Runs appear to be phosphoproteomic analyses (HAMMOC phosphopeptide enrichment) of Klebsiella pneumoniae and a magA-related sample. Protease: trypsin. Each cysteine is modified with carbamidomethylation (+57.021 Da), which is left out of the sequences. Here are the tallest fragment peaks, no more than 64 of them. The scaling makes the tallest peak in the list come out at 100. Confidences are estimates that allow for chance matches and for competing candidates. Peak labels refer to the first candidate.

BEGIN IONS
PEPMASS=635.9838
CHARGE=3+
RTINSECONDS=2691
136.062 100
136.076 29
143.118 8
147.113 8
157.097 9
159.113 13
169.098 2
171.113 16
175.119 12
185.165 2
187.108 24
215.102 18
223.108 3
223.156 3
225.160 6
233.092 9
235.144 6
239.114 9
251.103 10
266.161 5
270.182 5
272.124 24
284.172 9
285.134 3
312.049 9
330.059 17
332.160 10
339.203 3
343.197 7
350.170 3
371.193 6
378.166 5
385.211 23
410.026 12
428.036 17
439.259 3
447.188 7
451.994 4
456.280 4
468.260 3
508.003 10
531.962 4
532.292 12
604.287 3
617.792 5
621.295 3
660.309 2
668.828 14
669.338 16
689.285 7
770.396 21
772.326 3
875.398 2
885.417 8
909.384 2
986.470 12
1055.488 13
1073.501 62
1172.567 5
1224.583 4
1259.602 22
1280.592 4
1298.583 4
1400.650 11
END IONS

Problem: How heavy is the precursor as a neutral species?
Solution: 1904.930 Da, calculated as (m/z − 1.00728) × 3.

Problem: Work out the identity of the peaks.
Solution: 136.076: imm(Y), 143.118: a2, 147.113: y1, 171.113: b2, 266.161: y2-H2O, 270.182: b3, 272.124: GVD internal, 284.172: y2, 332.160: VYS-H2O internal, 350.170: VYS internal, 371.193: GVDV internal, 378.166: DVY internal, 385.211: b4, 532.292: y4, 621.295: y11-H2O 2+, 770.396: y6, 885.417: y7, 986.470: y8, 1055.488: y9-H2O, 1073.501: y9, 1172.567: y10, 1259.602: y11

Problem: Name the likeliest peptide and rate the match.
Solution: LGVDVYSVSTDTHFTHK
Probability: 99%
Not ruled out: none in contention